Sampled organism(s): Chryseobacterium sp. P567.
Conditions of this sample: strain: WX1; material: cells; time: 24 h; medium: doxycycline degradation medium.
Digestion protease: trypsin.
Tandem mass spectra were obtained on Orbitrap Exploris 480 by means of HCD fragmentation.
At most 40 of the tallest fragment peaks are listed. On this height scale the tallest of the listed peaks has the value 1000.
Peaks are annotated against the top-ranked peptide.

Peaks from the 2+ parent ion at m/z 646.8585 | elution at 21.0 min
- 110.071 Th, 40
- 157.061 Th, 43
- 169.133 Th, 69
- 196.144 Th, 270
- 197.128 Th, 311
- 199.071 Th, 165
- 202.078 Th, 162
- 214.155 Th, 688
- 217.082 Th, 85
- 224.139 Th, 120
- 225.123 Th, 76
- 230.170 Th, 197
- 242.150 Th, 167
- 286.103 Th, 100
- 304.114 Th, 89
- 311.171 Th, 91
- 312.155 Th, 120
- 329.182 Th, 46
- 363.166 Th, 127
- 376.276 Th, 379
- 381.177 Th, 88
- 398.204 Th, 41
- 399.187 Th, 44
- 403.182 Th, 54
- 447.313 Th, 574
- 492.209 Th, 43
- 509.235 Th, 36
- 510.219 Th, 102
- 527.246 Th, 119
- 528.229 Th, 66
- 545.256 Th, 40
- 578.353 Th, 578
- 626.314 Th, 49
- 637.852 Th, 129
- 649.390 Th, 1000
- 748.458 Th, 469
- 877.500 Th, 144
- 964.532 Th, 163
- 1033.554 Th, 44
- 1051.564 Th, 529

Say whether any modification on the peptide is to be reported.
Affirmative: a TMT 6/10/11-plex tag on K10.

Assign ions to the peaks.
y4 at 649.390, a2 at 214.155, y3 at 578.353, y2 at 447.313, y8 at 1051.564, y5 at 748.458, y1 at 376.276, whole tag at 230.170, b2 at 242.150, internal SE-H2O at 199.071, y7 at 964.532, y6 at 877.500, p-H2O(2+) at 637.852, b3-NH3 at 312.155, b2-H2O at 224.139, b5-H2O at 527.246, internal SSE-H2O at 286.103, b3-H2O at 311.171, internal SSE at 304.114, internal SE at 217.082, b2-NH3 at 225.123, b5-NH3 at 528.229, internal SSEV at 403.182, b6-H2O at 626.314, b3 at 329.182, b4-NH3 at 399.187, y8-H2O at 1033.554, b4-H2O at 398.204, b5 at 545.256

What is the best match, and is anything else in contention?
QISSEVAMAK(tmt)
ID confidence: 99%
Not ruled out: n/a

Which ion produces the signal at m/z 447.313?
The annotation at m/z 447.313 is y2, which stands for the last 2 residues (AK), charge 1+.

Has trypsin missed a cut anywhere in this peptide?
None.

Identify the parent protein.
Trigger factor (EG352_10870, A0AAD0YSS9, Chryseobacterium indologenes), residues 408 to 417 (shared; other genes: 2).